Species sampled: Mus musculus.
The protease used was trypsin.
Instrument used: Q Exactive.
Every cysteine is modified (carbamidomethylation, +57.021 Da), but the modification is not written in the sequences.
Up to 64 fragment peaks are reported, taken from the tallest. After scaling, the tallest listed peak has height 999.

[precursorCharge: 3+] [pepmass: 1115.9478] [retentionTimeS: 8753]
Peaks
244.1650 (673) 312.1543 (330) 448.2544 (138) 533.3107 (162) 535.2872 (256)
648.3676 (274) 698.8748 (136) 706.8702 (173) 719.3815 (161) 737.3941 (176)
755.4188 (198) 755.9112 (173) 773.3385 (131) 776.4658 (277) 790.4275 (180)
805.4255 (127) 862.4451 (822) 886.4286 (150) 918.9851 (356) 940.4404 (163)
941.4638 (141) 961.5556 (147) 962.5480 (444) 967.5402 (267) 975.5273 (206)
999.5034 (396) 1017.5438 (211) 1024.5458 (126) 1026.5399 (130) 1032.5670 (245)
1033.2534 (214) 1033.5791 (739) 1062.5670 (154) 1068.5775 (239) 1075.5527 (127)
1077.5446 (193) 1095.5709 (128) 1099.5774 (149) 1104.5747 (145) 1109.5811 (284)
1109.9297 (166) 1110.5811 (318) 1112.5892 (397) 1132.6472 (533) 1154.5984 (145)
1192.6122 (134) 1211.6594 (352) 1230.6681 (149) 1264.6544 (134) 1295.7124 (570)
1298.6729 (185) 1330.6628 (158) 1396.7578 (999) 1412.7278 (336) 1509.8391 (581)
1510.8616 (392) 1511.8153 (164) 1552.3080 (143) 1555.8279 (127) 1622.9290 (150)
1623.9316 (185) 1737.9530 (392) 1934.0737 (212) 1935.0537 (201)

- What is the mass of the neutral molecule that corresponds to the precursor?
  Neutral mass: 3344.822 Da; formula: (m/z − 1.00728) × 3.

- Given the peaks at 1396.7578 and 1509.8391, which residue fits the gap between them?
  The gap amounts to 113.0813; the matching residue is leucine or isoleucine (L/I) at residue mass 113.0841.

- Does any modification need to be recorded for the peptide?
  The answer is no.

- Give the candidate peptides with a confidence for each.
  YSPHCKLLIVSNPVDILTYVAWKISGFPK, probability 90%

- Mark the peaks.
  244.17: y2, 312.15: internal-PVD, 448.25: y4, 535.29: y5, 648.37: y6, 698.87: y12^2, 706.87: b12^2, 755.42: y13^2, 773.34: b6, 776.47: y7, 862.45: b15^2, 886.43: b7, 918.99: b16^2, 962.55: y8, 967.54: y17^2, 975.53: b17^2, 999.50: b8, 1017.54: b18-NH3^2, 1032.57: y27^3, 1033.58: y9, 1095.57: b9-NH3, 1109.93: precursor-H2O^3, 1112.59: b9, 1132.65: y10, 1211.66: b10, 1295.71: y11, 1396.76: y12, 1412.73: b12, 1509.84: y13, 1622.93: y14, 1623.93: y14+i, 1737.95: y15, 1934.07: y17